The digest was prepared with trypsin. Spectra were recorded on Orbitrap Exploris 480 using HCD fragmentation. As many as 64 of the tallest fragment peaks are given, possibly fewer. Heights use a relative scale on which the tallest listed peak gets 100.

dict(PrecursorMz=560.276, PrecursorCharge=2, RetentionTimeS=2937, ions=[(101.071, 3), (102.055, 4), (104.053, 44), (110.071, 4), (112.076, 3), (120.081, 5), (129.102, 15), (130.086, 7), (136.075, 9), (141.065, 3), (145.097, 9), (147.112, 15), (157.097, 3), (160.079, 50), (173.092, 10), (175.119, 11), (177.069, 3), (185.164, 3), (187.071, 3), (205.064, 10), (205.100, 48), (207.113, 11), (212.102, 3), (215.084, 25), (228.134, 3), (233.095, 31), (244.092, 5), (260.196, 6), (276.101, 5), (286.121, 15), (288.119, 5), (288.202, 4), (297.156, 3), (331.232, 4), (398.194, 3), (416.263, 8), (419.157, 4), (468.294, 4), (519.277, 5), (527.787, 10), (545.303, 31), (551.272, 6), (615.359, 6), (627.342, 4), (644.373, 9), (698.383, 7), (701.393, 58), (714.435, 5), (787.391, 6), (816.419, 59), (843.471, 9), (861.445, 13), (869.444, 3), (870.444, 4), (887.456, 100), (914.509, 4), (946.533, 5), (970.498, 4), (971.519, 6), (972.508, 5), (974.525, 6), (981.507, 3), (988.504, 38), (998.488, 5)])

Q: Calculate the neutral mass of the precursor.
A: 1118.537 Da, from (m/z − 1.00728) × 2.

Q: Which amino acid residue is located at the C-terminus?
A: R = arginine.

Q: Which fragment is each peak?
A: 175.119 [y1]; 288.202 [y2]; 416.263 [y3]; 545.303 [y4]; 644.373 [y5]; 701.393 [y6]; 816.419 [y7]; 887.456 [y8]; 988.504 [y9]; 233.095 [b2]; 419.157 [b4]; 627.342 [y5-NH3]; 869.444 [y8-H2O]; 970.498 [y9-H2O]; 215.084 [b2-H2O]; 286.121 [b3-H2O]; 205.100 [a2]; 551.272 [precursor-H2O(2+)]; 129.102 [int GV-CO]; 145.097 [int TA-CO]; 157.097 [int GV]; 173.092 [int TA]; 187.071 [int AD]; 244.092 [int ADG]; 288.119 [int TAD]; 101.071 [Q immonium]; 102.055 [E immonium]; 104.053 [M immonium]; 870.444 [y8-H2O 13C]

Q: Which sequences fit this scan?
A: MTADGVEQLR
Estimated confidence: near certain, 99%
Looks chimeric with: M[Oxidation]GAEVFHALK (2+, m/z 559.78): 147.112 [y1]; 205.064 [b2]; 260.196 [y2]; 276.101 [b3]; 331.232 [y3]; 468.294 [y4]; 615.359 [y5]; 843.471 [y7]; 914.509 [y8]